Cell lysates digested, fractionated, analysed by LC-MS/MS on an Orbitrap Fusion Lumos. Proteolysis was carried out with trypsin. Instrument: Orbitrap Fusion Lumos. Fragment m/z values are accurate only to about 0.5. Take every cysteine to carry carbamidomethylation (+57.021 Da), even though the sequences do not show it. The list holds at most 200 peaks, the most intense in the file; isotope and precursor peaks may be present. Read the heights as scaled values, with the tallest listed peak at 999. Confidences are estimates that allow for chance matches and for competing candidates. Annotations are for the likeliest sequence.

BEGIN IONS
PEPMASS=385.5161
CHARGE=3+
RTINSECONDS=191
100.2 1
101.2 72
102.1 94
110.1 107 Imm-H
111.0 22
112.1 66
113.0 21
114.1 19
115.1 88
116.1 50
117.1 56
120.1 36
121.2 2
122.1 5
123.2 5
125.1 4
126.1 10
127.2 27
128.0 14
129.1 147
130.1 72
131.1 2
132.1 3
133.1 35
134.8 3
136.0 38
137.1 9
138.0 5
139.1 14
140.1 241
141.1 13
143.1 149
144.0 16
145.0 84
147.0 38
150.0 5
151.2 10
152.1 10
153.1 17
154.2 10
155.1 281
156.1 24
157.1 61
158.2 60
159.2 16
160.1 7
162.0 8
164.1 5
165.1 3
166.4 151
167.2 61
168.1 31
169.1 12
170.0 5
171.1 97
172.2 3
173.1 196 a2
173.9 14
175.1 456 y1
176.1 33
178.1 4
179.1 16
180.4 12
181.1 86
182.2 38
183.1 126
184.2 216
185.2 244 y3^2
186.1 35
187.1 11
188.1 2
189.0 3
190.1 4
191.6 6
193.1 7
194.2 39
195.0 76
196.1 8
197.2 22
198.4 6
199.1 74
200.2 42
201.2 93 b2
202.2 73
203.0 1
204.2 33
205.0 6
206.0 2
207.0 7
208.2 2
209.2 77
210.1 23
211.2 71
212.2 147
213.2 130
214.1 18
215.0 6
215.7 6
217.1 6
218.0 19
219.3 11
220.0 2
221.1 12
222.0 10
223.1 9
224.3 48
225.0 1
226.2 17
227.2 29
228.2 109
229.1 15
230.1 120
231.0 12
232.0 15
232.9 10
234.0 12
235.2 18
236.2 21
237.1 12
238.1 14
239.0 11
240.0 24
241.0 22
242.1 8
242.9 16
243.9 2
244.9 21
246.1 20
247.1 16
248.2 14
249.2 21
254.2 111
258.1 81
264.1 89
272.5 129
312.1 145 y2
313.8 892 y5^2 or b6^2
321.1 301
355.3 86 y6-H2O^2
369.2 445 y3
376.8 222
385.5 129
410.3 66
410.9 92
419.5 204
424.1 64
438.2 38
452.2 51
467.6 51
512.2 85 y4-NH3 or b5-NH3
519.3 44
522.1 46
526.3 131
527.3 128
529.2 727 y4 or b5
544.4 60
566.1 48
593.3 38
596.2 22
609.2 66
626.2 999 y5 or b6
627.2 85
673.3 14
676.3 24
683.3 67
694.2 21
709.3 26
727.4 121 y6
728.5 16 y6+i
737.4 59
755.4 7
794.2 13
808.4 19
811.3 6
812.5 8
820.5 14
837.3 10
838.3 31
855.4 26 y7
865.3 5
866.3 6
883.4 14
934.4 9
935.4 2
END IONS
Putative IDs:
1. EAVQTPCGHR | firm
Modified residues: only the fixed ones; Molecular formula: C46H75N17O16S; Calculated mass: 1153.5298 Da